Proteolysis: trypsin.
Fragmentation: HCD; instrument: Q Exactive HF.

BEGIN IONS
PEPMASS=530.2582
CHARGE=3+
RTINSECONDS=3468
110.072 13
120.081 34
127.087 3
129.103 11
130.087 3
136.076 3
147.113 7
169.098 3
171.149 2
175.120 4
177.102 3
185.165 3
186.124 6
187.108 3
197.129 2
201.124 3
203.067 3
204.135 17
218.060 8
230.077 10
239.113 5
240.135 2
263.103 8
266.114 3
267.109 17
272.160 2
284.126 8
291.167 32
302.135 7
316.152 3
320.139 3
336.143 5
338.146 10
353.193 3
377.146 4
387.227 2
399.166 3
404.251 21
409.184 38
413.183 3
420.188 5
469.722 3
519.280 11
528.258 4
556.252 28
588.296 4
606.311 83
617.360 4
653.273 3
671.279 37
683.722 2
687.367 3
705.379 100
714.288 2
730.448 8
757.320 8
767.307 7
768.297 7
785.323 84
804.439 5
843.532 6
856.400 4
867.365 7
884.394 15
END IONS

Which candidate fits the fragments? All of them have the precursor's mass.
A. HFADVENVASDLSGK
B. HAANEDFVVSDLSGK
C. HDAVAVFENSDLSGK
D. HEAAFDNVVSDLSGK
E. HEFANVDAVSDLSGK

D = HEAAFDNVVSDLSGK. Count of matched b and y ions: 6 for A, 11 for B, 6 for C, 16 for D and 11 for E.

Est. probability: 99%
Fragment ions: 110.072 imm H, 120.081 imm F, 129.103 y(1)-H2O, 130.087 y(1)-NH3, 147.113 y(1), 186.124 y(2)-H2O, 187.108 y(2)-NH3, 201.124 internal LS, 203.067 internal SD, 204.135 y(2), 230.077 internal DN, 239.113 a(2), 263.103 internal FD, 267.109 b(2), 284.126 internal VSD-H2O, 291.167 y(3), 302.135 internal VSD, 316.152 internal SDL, 320.139 b(3)-H2O, 336.143 b(6)++, 338.146 b(3), 353.193 y(7)++, 377.146 internal FDN, 387.227 y(4)-NH3, 404.251 y(4), 409.184 b(4), 519.280 y(5), 528.258 a(5), 556.252 b(5), 588.296 y(6)-H2O, 606.311 y(6), 653.273 b(6)-H2O, 671.279 b(6), 687.367 y(7)-H2O, 705.379 y(7), 767.307 b(7)-H2O, 768.297 b(7)-NH3, 785.323 b(7), 856.400 a(8), 867.365 b(8)-NH3, 884.394 b(8)